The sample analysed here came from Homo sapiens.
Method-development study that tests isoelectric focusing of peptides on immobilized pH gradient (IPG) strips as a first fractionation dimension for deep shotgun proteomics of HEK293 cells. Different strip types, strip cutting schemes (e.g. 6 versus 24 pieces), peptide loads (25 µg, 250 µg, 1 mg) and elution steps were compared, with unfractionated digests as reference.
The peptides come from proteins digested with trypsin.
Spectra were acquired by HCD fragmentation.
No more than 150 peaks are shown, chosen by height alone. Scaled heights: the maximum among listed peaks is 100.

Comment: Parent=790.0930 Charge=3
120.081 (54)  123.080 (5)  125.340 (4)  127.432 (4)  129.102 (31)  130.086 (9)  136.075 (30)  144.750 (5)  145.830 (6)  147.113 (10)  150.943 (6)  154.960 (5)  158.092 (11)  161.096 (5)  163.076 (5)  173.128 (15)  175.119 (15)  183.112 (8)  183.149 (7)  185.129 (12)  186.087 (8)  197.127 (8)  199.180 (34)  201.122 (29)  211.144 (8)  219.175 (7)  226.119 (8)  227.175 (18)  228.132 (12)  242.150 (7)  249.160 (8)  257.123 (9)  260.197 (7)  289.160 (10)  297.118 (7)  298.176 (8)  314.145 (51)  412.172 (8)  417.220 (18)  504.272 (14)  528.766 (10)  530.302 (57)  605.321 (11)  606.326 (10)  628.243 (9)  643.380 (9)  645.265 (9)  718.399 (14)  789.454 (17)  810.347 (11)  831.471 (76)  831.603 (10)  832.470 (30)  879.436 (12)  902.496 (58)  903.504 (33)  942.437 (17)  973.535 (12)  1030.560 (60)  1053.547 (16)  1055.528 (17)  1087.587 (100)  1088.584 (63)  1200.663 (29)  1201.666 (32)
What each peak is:
m/z 158.092: a2
m/z 175.119: y1
m/z 183.149: internal-PI-CO
m/z 186.087: b2
m/z 199.180: internal-IL-CO
m/z 211.144: internal-PI
m/z 227.175: internal-IL
m/z 228.132: internal-LGG
m/z 242.150: internal-LQ
m/z 257.123: internal-GGAA
m/z 289.160: y2
m/z 297.118: b3-NH3
m/z 298.176: internal-SPI
m/z 314.145: b3
m/z 417.220: y3
m/z 530.302: y4
m/z 628.243: b6-NH3
m/z 643.380: y5
m/z 645.265: b6
m/z 831.471: y7
m/z 832.470: y7 iso1
m/z 902.496: y8
m/z 903.504: y8 iso1
m/z 942.437: b9
m/z 973.535: y9
m/z 1030.560: y10
m/z 1055.528: b10
m/z 1087.587: y11
m/z 1088.584: y11 iso1
m/z 1200.663: y12
m/z 1201.666: y12 iso1
Best match: NAQMAQ[+0.9840]SPILLLGGAASTLLQNR
Estimated probability: 98%
Alternative assignments: nothing close
Modified residues: deamidation on Q6; Formula: C101H174N30O33S; Explained intensity: 67%; Source protein: 2-hydroxyacyl-CoA lyase 2 (ILVBL, A1L0T0); Residues: 135-157; Taxon: Homo sapiens; Order taken from the database: N1-A2, M4-Q6, S7-I9, S17-T18